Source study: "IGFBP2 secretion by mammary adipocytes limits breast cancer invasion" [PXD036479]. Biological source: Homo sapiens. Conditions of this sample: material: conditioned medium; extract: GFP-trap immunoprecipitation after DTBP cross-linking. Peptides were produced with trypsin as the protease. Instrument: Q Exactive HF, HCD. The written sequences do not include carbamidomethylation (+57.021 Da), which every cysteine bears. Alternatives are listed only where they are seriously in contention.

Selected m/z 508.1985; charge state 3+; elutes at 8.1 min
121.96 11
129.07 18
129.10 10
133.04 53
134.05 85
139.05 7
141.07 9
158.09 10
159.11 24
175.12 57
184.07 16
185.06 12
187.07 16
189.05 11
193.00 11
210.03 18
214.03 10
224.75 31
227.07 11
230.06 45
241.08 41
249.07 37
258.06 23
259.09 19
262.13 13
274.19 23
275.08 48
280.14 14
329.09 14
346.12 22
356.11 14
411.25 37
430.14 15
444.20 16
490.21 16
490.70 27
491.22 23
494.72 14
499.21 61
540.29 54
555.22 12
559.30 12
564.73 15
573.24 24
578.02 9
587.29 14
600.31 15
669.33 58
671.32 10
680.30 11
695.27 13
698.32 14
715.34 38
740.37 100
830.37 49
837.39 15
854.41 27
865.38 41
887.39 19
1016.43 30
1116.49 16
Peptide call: KRDAEDDGEEEDD, probability 99%
PTMs: none; Theoretical neutral mass: 1521.5703 Da; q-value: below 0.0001; Taxon: Homo sapiens; Observed mass: 1521.574 Da; Stretches of unproven order: K1-E5
Peak annotations: 134.05 (y1) | 249.07 (y2) | 444.20 (b8^2) | 564.73 (b10-17^2) | 573.24 (b10^2) | 600.31 (b5) | 695.27 (b12^2) | 698.32 (b6-17) | 715.34 (b6) | 830.37 (b7) | 887.39 (b8) | 1016.43 (b9)